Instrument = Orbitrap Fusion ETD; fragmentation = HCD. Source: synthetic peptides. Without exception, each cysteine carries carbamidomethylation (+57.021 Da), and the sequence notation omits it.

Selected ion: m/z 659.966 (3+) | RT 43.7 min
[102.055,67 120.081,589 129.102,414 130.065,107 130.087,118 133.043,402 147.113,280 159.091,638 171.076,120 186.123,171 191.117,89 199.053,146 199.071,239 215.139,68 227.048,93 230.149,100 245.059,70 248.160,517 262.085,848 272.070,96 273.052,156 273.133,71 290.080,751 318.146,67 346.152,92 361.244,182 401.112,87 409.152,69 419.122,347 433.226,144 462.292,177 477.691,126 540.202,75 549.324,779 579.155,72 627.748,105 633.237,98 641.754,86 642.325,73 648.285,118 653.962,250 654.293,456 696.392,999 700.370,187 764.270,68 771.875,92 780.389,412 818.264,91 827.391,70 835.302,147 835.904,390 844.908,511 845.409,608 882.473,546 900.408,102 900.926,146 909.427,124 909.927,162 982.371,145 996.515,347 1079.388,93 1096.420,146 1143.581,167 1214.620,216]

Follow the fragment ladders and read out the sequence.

In neutral form, the 3+ precursor at m/z 659.966 has a mass of 1976.876 Da.

y ions in order from the C-terminus, measured from water plus a proton (19.018):
y1 147.113: +128.095 = K
y2 248.160: +101.047 = T
y3 361.244: +113.084 = L/I
y4 462.292: +101.048 = T
y5 549.324: +87.032 = S
y6 696.392: +147.068 = F
y7 882.473: +186.081 = W
y8 996.515: +114.042 = N
y9 1143.581: +147.066 = F
y10 1214.620: +71.039 = A
Remaining mass between the last y ion and MH+: 763.26 = a stretch that the mass alone does not identify

b-ion ladder, read starting at the N-terminus, from a single proton (1.007):
b2 290.080: +289.073 = a gap that fits C(+57.02) + E (order open)
b3 419.122: +129.042 = E
b4 579.155: +160.033 = C(+57.02)
b6 764.270: +185.115 = a gap that fits G + K (order open)
b7 835.302: +71.032 = A
b8 982.371: +147.069 = F
b9 1096.420: +114.049 = N

Reading, N- to C-terminus: <289.073>EC<185.115>AFNWFSTLTK (unresolved stretches are given as masses). I and L are not distinguished.

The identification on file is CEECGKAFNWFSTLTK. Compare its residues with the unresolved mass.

289.073 = C(+57.02)E (calculated 289.073)
185.115 = GK (calculated 185.116)
The peptide's calculated mass is 1976.876 Da.

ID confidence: confident
Fragment assignments: 102.055 is E immonium | 120.081 is F immonium | 129.102 is y1-18 | 130.087 is y1-17 | 133.043 is a1 | 147.113 is y1 | 159.091 is W immonium | 186.123 is internal GK | 215.139 is internal TL | 230.149 is y2-18 | 248.160 is y2 | 262.085 is a2 | 272.070 is b2-18 | 290.080 is b2 | 346.152 is internal CGK | 361.244 is y3 | 401.112 is b3-18 | 409.152 is b7-18^2+ | 419.122 is b3 | 433.226 is y7-17^2+ | 462.292 is y4 | 540.202 is b9-17^2+ | 549.324 is y5 | 579.155 is b4 | 633.237 is b10-17^2+ | 641.754 is b10^2+ | 653.962 is p-18^3+ | 654.293 is p-17^3+ | 696.392 is y6 | 700.370 is y12^2+ | 764.270 is b6 | 771.875 is y13-17^2+ | 780.389 is y13^2+ | 835.302 is b7 | 835.904 is y14-18^2+ | 844.908 is y14^2+ | 845.409 is y14^2+ isotope | 882.473 is y7 | 909.427 is y15^2+ | 909.927 is y15^2+ isotope | 982.371 is b8 | 996.515 is y8 | 1079.388 is b9-17 | 1096.420 is b9 | 1143.581 is y9 | 1214.620 is y10